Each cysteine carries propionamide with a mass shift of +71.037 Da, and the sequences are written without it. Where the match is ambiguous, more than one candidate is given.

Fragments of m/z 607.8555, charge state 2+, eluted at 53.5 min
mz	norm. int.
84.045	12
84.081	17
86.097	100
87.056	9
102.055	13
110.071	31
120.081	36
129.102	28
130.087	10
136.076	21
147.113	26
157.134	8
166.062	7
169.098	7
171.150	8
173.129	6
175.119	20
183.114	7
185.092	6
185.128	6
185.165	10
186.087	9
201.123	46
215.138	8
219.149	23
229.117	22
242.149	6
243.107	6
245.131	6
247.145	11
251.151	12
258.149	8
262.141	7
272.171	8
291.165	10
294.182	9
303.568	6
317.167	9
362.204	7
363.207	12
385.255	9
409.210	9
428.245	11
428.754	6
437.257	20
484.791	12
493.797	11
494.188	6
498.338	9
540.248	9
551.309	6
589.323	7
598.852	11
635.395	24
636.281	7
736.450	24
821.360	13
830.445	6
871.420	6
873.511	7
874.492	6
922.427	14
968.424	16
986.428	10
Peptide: IDIHTHILPR
Conf.: 99%
PTMs: none
Formula: C55H91N17O14
Theoretical neutral mass: 1213.6931 Da
Precursor error: +2.7 ppm
From protein: 2-amino-3-carboxymuconate-6-semialdehyde decarboxylase (ACMSD, Q0II68)
Location: 3-12
Protein's organism: Bos taurus
Observed mass: 1213.696 Da
Residues the ladder does not order: none
Assignments: 86.097 imm(L/I); 110.071 imm(H); 175.119 y1; 201.123 a2; 229.117 b2; 251.151 internal IH; 272.171 y2; 385.255 y3; 428.245 y7-18(2+); 437.257 y7(2+); 484.791 y8-18(2+); 493.797 y8(2+); 498.338 y4; 551.309 y9(2+); 598.852 precursor-18(2+); 635.395 y5; 736.450 y6; 830.445 b7; 873.511 y7

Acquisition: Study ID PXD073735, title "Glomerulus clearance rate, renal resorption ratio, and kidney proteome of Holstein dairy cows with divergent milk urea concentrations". The sample was sourced from Bos taurus. Experimental condition: strain: German Holstein; material: kidney cortex and medulla; medium: total mixed ration, 15% crude protein. Protease: trypsin. Instrument of acquisition: Q Exactive HF.